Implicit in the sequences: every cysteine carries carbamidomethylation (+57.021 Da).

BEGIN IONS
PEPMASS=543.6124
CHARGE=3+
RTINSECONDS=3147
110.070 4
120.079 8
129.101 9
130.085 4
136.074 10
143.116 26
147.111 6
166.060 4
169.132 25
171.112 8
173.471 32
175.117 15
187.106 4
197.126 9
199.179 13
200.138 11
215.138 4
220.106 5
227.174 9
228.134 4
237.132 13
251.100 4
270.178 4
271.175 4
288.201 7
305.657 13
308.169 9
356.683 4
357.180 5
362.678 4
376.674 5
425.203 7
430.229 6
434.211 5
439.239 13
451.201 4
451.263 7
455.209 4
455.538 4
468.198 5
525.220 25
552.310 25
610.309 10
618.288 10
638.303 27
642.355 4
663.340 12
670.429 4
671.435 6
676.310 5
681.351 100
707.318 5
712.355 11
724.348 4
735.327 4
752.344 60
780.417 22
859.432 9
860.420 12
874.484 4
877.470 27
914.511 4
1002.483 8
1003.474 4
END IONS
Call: VHACGINPVETYIR (confidence 99%)
Chemical formula: C71H113N21O21S
Mass error: +0.8 ppm
Explained intensity: 68%
Residues the ladder does not order: V1-H2
Peak labels:
- imm. H, 110.070
- imm. Y, 136.074
- internal GI-CO, 143.116
- internal PV-CO, 169.132
- internal GI, 171.112
- y1, 175.117
- internal PV, 197.126
- internal IN-CO, 200.138
- internal IN, 228.134
- b2, 237.132
- y2-NH3, 271.175
- y2, 288.201
- b3, 308.169
- b7++, 376.674
- b8++, 425.203
- y7-H2O++, 430.229
- y7++, 439.239
- y3, 451.263
- b4, 468.198
- b5, 525.220
- y4, 552.310
- a6, 610.309
- b6, 638.303
- y5-H2O, 663.340
- y5, 681.351
- a7, 724.348
- b7, 752.344
- y6, 780.417
- y7, 877.470

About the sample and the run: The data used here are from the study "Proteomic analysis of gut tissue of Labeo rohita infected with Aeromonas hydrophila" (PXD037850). The biological source of the sample is Labeo rohita. The sample was digested using trypsin. Acquisition: HCD on Orbitrap Fusion.